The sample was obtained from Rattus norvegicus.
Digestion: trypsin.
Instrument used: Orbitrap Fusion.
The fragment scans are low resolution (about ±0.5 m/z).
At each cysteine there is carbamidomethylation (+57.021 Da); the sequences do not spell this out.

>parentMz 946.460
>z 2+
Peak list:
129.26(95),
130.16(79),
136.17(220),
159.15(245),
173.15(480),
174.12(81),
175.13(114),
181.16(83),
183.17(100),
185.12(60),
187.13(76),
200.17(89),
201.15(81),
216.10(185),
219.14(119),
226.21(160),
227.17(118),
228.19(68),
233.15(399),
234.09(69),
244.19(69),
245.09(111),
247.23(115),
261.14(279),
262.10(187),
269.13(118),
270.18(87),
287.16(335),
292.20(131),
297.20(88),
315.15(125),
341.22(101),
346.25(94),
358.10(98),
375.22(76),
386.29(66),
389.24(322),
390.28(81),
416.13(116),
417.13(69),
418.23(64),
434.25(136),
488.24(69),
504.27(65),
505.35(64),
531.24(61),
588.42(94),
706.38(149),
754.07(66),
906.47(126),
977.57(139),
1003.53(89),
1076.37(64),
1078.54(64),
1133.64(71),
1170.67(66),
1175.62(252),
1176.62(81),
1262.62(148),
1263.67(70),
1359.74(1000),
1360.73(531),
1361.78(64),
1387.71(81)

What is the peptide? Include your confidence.
#1 VSGAAFPSPTAAEMAEISR [0.99]

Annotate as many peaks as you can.
y(1) (175.13); y(3) (375.22); y(4) (504.27); y(6) (706.38); y(8) (906.47); y(9) (977.57); y(10) (1078.54); y(11) (1175.62); y(11)²⁺ (588.42); y(12) (1262.62); y(13) (1359.74); y(14)²⁺ (754.07); b(2) (187.13); b(4) (315.15); b(5) (386.29); y(2)-NH3 (245.09); b(3)-H2O (226.21); b(4)-H2O (297.20); a(2) (159.15); a(3) (216.10); a(4) (287.16); y(11) M+1 (1176.62); y(12) M+1 (1263.67); y(13) M+1 (1360.73)

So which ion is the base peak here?
The peak at m/z 1359.74 is assigned to y(13), which represents the last 13 residues (PSPTAAEMAEISR), charge 1+.

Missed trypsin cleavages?
Zero.